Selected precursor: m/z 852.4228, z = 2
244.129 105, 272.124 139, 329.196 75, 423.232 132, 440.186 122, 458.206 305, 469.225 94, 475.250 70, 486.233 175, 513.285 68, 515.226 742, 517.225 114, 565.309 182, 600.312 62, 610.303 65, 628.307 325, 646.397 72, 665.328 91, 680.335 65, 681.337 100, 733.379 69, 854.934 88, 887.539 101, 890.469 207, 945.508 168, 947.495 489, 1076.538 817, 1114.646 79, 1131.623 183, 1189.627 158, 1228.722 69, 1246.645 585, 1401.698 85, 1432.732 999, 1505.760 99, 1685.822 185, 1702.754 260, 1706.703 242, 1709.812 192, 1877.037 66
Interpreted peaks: 244.129 a2, 272.124 b2, 423.232 y3, 440.186 b3-H2O, 458.206 b3, 486.233 int(WGIE), 515.226 b4, 565.309 y5, 600.312 a5, 610.303 b5-H2O, 628.307 b5, 680.335 y6, 890.469 y8, 947.495 y9, 1076.538 y10, 1189.627 y11, 1246.645 y12, 1432.732 y13
First choice: (+57.02)-DVWGIEGPIDAAFTR
Match probability: 70%
Also possible: none close

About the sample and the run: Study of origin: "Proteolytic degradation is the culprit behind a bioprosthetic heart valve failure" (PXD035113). Species sampled: Homo sapiens. Proteolysis: trypsin. Data were collected on maXis.